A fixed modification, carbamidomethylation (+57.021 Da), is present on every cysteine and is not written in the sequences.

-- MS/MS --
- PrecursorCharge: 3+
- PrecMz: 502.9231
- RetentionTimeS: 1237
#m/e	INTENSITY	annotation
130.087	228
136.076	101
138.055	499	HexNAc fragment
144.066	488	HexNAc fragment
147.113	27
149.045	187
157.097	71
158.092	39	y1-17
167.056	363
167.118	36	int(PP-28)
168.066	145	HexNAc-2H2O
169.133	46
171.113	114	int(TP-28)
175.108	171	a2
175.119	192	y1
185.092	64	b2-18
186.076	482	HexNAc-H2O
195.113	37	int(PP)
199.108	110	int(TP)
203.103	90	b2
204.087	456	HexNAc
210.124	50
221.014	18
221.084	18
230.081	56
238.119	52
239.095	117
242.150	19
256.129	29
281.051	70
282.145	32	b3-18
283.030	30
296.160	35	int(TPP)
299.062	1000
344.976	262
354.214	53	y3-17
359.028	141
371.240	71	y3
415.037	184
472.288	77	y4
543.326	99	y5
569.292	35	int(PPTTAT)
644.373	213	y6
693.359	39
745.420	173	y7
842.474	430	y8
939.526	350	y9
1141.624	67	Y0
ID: TTPPTTATPVR, carrying O-linked sugar of composition HexNAc1Hex1 (+365.132 Da) at an undetermined site [probable, 90%]

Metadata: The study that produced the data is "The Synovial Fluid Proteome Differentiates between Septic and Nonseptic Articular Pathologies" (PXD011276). Organism: Equus caballus. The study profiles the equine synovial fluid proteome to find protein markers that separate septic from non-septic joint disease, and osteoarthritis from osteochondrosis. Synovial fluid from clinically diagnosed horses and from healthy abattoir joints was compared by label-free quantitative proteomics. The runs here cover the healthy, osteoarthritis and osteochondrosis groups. Recorded for this sample: material: synovial fluid; health: osteochondrosis; extract: ProteoMiner low-abundance protein enrichment, on-bead tryptic digest. Enzyme used for proteolysis: trypsin. The peptides were measured on Q Exactive.